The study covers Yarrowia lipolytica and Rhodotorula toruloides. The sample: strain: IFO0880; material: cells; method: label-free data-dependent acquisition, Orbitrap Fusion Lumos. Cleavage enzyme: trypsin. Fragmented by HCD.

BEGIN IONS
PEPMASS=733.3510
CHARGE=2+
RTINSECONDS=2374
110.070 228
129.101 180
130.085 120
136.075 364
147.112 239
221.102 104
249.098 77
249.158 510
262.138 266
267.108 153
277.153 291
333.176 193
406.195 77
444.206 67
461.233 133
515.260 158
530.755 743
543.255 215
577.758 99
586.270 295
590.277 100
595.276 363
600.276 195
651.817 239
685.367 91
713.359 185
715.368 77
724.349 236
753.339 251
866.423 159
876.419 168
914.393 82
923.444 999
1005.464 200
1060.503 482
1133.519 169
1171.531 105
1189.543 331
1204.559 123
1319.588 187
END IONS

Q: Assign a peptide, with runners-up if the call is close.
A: YLEHGLYEQADK (high)

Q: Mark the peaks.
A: H immonium 110.070, y1-18 129.101, y1-17 130.085, Y immonium 136.075, y1 147.112, EH-18 internal 249.098, a2 249.158, y2 262.138, EH internal 267.108, b2 277.153, y3 333.176, b3 406.195, y4-17 444.206, y4 461.233, a4 515.260, y9(2+) 530.755, b4 543.255, y10-18(2+) 586.270, y5 590.277, y10(2+) 595.276, b5 600.276, y11(2+) 651.817, a6 685.367, b6 713.359, precursor-18(2+) 724.349, y6 753.339, y7 866.423, b7 876.419, y8 923.444, b8 1005.464, y9 1060.503, b9 1133.519, y10-18 1171.531, y10 1189.543, b10 1204.559, b11 1319.588

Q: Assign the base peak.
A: Assignment for m/z 923.444: y8, i.e. the last 8 residues (GLYEQADK), charge 1+.

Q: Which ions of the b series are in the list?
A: b2, b3, b4, b5, b6, b7, b8, b9, b10 and b11.

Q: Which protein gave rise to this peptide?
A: 26S proteasome non-ATPase regulatory subunit 3 (AAT19DRAFT_11805, A0A2S9ZVL0, Rhodotorula toruloides), residues 262 to 273 (other genes whose proteins hold it: 2).